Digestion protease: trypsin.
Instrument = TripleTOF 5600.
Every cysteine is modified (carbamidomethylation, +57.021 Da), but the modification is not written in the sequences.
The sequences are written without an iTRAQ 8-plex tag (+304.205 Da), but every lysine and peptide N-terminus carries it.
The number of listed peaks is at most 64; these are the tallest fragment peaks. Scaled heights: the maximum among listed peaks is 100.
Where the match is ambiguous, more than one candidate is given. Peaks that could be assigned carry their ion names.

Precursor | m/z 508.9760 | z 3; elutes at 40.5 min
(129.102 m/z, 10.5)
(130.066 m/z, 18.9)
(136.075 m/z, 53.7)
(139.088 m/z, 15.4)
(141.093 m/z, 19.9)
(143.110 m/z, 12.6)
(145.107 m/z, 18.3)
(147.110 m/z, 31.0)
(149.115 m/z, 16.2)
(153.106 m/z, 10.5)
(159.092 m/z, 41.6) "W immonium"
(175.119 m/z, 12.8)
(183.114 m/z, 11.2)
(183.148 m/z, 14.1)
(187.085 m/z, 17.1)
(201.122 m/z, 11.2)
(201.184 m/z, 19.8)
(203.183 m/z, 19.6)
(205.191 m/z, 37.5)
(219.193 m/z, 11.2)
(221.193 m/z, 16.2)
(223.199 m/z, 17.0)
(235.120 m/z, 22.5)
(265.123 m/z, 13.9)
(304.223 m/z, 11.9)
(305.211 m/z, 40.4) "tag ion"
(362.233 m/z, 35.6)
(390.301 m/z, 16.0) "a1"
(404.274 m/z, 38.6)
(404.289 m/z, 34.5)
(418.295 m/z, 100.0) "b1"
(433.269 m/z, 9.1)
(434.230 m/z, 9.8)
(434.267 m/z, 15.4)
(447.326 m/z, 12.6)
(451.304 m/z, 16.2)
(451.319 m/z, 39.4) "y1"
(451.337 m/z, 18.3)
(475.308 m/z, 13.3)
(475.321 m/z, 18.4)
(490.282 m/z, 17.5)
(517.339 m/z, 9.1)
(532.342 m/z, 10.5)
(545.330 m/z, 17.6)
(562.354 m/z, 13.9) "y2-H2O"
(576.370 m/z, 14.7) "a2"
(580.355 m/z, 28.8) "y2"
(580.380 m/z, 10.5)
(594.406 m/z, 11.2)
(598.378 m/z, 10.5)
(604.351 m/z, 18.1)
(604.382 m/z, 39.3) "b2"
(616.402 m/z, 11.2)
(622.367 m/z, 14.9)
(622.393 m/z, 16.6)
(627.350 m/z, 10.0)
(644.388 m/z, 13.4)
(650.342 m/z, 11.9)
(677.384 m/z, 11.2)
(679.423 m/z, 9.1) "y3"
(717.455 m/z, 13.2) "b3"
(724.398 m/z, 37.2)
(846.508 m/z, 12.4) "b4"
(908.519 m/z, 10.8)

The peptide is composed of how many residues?
It contains 7 residues.

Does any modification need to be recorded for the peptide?
No, none.

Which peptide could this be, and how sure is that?
LWLEVEK, 98%

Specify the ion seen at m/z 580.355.
m/z 580.355 corresponds to y2, i.e. the last 2 residues (EK), charge 1+.